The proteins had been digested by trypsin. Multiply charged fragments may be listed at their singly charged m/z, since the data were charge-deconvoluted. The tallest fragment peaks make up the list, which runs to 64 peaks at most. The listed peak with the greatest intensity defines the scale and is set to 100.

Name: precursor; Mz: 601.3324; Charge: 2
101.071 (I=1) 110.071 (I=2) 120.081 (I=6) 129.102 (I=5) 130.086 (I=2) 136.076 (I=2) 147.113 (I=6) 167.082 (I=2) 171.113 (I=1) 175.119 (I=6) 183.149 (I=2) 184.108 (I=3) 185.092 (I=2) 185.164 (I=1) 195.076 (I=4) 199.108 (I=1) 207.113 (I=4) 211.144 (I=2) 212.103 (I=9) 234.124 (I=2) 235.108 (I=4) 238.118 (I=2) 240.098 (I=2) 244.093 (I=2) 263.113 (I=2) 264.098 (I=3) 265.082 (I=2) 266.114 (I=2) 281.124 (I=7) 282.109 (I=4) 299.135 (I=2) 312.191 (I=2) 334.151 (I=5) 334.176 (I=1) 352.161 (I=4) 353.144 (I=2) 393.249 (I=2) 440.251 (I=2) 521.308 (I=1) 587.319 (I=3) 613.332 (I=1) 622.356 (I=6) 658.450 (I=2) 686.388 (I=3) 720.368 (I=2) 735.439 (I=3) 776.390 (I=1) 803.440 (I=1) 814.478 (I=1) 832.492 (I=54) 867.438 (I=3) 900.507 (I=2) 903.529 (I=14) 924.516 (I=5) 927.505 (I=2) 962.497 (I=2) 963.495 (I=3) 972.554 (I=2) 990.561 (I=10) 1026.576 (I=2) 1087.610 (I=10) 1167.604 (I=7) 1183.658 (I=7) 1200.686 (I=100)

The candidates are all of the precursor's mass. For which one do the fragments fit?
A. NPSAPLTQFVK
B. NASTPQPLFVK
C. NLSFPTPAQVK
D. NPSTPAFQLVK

Answer: A, NPSAPLTQFVK.

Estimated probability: 0.99
Peak annotations: 101.071 immonium Q | 120.081 immonium F | 129.102 y1-H2O | 130.086 y1-NH3 | 147.113 y1 | 167.082 int PS-H2O | 183.149 int PL-CO | 184.108 a2 | 185.092 int PS | 195.076 b2-NH3 | 211.144 int PL | 212.103 b2 | 281.124 b3-H2O | 282.109 b3-NH3 | 299.135 b3 | 312.191 int PLT | 352.161 b4-H2O | 353.144 b4-NH3 | 393.249 y3 | 440.251 int PLTQ | 521.308 y4 | 587.319 int PLTQF | 622.356 y5 | 686.388 int PLTQFV | 735.439 y6 | 814.478 y7-H2O | 832.492 y7 | 903.529 y8 | 972.554 y9-H2O | 990.561 y9 | 1087.610 y10